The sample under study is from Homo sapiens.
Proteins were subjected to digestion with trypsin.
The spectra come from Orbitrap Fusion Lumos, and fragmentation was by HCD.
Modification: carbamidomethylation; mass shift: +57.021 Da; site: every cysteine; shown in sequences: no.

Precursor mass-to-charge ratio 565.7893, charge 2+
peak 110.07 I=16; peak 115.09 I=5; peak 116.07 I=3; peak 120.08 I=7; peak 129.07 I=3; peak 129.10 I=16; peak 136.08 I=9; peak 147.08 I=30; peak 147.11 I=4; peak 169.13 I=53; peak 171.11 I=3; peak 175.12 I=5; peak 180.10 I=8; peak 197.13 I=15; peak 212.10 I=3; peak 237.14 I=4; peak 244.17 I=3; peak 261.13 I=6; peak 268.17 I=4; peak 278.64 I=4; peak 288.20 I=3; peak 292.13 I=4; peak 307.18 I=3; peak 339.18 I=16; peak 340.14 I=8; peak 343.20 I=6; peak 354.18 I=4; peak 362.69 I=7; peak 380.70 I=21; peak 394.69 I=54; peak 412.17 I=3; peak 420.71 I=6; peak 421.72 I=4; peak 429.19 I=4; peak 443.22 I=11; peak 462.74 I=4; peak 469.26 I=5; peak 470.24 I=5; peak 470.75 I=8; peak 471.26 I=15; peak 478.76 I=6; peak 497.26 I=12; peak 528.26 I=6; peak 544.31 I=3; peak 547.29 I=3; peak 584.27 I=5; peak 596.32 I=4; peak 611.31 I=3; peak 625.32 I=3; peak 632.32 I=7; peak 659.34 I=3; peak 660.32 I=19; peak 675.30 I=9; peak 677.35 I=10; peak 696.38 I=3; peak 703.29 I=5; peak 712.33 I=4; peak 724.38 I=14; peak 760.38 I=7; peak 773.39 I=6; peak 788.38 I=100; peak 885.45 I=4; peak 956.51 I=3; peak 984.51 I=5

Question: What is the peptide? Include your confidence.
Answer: LM[Oxidation]VHYQPVAG
Est. probability: 0.99

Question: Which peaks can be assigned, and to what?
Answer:
* 110.07 = H immonium
* 129.07 = y(2)-18
* 136.08 = Y immonium
* 147.08 = y(2)
* 171.11 = int. VA
* 197.13 = b(2)-64
* 237.14 = int. VH
* 261.13 = b(2)
* 268.17 = int. PVA
* 292.13 = int. YQ
* 343.20 = y(4)
* 394.69 = b(6)(2+)
* 443.22 = b(7)(2+)
* 469.26 = a(4)
* 471.26 = y(5)
* 497.26 = b(4)
* 528.26 = int. VHYQ
* 596.32 = b(5)-64
* 632.32 = a(5)
* 660.32 = b(5)
* 724.38 = b(6)-64
* 760.38 = a(6)
* 788.38 = b(6)
* 956.51 = a(8)
* 984.51 = b(8)

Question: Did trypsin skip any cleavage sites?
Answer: None present.

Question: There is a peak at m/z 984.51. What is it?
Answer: At m/z 984.51: b(8), corresponding to the first 8 residues (LMVHYQPV), charge 1+.

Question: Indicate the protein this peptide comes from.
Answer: Triacylglycerol hydrolase DDHD2 (DDHD2, O94830), residues 168 to 177.

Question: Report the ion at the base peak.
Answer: For m/z 788.38, the assignment is b(6): the first 6 residues (LMVHYQ), charge 1+.